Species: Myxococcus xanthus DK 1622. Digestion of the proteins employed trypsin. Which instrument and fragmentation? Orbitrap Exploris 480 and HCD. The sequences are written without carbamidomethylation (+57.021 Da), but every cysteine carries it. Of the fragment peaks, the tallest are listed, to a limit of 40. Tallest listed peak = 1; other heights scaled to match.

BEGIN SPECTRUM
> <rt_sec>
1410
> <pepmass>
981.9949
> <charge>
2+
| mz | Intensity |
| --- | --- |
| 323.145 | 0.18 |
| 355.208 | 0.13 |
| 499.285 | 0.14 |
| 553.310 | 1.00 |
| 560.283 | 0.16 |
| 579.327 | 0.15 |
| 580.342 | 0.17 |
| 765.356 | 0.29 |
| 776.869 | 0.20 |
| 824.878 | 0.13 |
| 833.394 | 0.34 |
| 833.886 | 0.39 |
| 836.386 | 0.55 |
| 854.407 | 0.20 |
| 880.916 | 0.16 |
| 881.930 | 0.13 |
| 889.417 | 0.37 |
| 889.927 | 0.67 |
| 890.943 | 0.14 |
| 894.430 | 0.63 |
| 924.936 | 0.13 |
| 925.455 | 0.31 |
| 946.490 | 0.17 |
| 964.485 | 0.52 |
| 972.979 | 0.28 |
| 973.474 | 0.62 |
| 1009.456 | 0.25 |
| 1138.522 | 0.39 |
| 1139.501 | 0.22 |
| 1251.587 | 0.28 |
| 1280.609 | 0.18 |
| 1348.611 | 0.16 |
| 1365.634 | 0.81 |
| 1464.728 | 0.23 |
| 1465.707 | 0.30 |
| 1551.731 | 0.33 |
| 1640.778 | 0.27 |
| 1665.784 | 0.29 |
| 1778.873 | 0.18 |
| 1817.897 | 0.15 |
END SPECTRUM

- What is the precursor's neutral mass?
  From (m/z − 1.00728) × 2 we get 1961.975 Da.

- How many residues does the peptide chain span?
  A total of 17 residues.

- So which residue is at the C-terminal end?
  Lysine, symbol K.

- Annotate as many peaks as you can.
  b5 499.285; y4 579.327; b6-H2O 580.342; y14-NH3^2 824.878; y14^2 833.394; y15-H2O^2 880.916; y15^2 889.927; y7 894.430; y16^2 946.490; parent-H2O^2 972.979; parent-NH3^2 973.474; y8 1009.456; y9 1138.522; y10 1251.587; y11-NH3 1348.611; y11 1365.634; y13 1551.731; y14 1665.784; y15 1778.873

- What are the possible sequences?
  AIINSVNLEDGEERFEK
How sure: 0.99
Alternative assignments: none in contention

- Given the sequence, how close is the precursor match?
  With a calculated m/z of 981.9920, the error comes to +3.0 ppm.

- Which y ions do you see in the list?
  y4, y7, y8, y9, y10, y11, y13, y14, y15 and y16.